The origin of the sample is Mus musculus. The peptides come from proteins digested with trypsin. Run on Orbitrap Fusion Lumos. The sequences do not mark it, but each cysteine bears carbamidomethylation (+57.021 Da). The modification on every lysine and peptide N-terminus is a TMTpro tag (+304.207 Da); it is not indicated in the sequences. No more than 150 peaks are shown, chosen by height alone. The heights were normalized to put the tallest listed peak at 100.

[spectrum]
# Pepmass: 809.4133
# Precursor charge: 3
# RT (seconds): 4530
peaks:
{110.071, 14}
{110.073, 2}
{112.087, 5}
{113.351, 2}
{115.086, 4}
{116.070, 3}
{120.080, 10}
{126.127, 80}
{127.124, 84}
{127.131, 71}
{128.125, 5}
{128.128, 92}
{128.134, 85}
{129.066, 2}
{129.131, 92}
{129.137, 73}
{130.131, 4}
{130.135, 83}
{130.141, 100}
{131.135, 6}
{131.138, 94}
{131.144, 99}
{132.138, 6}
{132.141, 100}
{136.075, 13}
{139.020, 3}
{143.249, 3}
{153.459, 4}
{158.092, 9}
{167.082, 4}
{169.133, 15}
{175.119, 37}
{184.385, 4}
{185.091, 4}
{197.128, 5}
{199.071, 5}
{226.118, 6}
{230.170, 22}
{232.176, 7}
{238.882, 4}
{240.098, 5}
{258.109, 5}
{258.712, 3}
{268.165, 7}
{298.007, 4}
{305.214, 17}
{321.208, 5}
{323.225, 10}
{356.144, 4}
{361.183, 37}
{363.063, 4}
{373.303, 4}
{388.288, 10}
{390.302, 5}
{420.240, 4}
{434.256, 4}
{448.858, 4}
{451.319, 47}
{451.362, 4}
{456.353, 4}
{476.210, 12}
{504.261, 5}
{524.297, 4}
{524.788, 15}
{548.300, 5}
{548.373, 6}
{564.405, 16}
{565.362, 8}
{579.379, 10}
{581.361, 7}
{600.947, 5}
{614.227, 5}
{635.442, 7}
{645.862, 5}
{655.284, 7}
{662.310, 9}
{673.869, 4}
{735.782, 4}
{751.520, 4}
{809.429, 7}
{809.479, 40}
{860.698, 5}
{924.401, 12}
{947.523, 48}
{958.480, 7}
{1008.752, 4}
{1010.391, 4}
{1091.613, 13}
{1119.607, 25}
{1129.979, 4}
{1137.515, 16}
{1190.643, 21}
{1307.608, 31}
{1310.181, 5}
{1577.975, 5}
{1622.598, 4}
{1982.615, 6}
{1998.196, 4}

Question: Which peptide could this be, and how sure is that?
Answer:
1) RGTGGVDTAAVGGVFDVSN[Deamidated]ADR: confident, 99%

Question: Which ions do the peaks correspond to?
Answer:
112.087 → R-NH3 immonium
120.080 → F immonium
126.127 → reporter ion
127.124 → reporter ion
127.131 → reporter ion
128.125 → reporter ion
128.128 → reporter ion
128.134 → reporter ion
129.131 → reporter ion
129.137 → reporter ion
130.131 → reporter ion
130.135 → reporter ion
130.141 → reporter ion
131.135 → reporter ion
131.138 → reporter ion
131.144 → reporter ion
132.138 → reporter ion
132.141 → reporter ion
158.092 → y1-NH3
175.119 → y1
305.214 → whole tag
361.183 → y3
476.210 → y4
524.788 → b8++
662.310 → y6
673.869 → b12++
924.401 → y8
947.523 → b7
1091.613 → a9
1119.607 → b9
1137.515 → y11
1190.643 → b10

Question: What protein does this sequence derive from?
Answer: Creatine kinase B-type (Ckb, Q04447), residues 320 to 341.

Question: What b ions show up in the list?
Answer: b7, b8, b9, b10 and b12.

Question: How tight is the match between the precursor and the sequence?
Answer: The error is +0.9 ppm, given a calculated m/z of 809.4125.

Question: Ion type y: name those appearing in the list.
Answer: y1, y3, y4, y6, y8 and y11.